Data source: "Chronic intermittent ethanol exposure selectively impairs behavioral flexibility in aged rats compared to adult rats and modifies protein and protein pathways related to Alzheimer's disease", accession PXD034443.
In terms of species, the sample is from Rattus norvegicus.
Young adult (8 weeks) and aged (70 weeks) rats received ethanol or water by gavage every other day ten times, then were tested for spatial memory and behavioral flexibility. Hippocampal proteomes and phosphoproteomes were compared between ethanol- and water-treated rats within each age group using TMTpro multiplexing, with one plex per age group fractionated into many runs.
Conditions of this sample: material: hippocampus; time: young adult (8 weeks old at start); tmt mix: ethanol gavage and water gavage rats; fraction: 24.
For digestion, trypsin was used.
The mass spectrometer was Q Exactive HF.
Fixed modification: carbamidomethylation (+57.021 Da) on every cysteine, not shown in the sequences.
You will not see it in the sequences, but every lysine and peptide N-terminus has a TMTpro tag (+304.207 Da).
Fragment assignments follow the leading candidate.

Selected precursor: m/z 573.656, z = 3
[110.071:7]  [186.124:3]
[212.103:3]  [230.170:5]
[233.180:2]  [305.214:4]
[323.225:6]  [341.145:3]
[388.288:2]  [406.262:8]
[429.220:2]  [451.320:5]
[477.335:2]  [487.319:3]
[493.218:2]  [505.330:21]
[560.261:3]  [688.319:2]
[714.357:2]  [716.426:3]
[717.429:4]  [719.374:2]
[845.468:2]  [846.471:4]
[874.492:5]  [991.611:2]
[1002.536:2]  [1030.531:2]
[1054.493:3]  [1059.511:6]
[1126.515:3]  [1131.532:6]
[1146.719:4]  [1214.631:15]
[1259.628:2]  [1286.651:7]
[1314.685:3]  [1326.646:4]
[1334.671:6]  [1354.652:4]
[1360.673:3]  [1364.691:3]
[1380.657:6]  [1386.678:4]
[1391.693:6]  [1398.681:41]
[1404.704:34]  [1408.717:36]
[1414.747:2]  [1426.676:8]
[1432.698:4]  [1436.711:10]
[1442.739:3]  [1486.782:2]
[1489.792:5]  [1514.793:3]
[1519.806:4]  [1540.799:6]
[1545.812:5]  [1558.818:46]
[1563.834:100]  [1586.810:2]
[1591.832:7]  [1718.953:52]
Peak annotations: -
Best match: no peptide assigned